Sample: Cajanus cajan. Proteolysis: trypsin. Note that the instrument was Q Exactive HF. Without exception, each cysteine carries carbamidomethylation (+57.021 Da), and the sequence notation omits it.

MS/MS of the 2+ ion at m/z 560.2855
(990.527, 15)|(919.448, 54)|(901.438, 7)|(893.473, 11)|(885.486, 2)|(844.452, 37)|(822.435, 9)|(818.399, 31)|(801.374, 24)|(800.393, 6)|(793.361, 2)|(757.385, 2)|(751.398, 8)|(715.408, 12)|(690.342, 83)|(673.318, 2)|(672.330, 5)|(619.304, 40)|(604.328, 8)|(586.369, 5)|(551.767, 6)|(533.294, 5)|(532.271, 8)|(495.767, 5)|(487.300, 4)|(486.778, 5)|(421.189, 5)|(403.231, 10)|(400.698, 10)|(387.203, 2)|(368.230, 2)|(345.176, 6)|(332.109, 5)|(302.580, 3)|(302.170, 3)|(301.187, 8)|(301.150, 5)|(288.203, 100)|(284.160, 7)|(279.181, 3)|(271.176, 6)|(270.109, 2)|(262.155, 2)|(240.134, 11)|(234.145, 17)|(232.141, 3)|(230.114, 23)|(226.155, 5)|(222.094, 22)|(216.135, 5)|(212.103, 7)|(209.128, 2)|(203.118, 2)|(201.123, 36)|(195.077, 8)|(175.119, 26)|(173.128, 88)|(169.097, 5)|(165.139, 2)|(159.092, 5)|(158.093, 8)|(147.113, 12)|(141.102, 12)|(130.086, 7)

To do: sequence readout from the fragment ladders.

For precursor m/z 560.2855 and charge 2+: neutral mass 1118.556 Da.

From a start of water plus a proton (19.018), the y ions read from the C-terminal end:
y1 175.119: +156.101 = R
y2 288.203: +113.084 = L/I
y3 403.231: +115.028 = D
y4 532.271: +129.040 = E
y5 619.304: +87.033 = S
y6 690.342: +71.038 = A
y7 818.399: +128.057 = Q
y8 919.448: +101.049 = T
Remaining mass between the last y ion and MH+: 200.12 = a gap, perhaps L/I + S, or T + V

b ions read from the N-terminal end; the starting point is a proton (1.007):
b2 201.123: +200.116 = a gap, perhaps L/I + S, or T + V
b3 302.170: +101.047 = T

The steps fix (200.116 Da)TQASEDLR, where a mass stands for residues that they leave open. Leu and Ile weigh the same, so both are written L.

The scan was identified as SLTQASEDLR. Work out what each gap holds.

Gap 200.116 -> SL (200.116)
Total: 1118.557 Da calculated, 1118.556 Da from the precursor.

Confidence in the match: 99%
Peak identities: 175.119 is y1; 288.203 is y2; 403.231 is y3; 532.271 is y4; 619.304 is y5; 690.342 is y6; 818.399 is y7; 919.448 is y8; 201.123 is b2; 302.170 is b3; 158.093 is y1-17; 271.176 is y2-17; 301.150 is y5-18(2+); 672.330 is y6-18; 673.318 is y6-17; 800.393 is y7-18; 801.374 is y7-17; 400.698 is y7-18(2+); 901.438 is y8-18; 284.160 is b3-18; 173.128 is a2; 551.767 is precursor-17(2+); 212.103 is int. TQ-18; 230.114 is int. TQ; 332.109 is int. SED
Apparently also in the isolation window: KPAAFAGLESK (2+), giving 147.113 is y1; 226.155 is b2; 234.145 is y2; 368.230 is b4; 533.294 is y5; 604.328 is y6; 751.398 is y7; 822.435 is y8; 885.486 is b9; 893.473 is y9; 990.527 is y10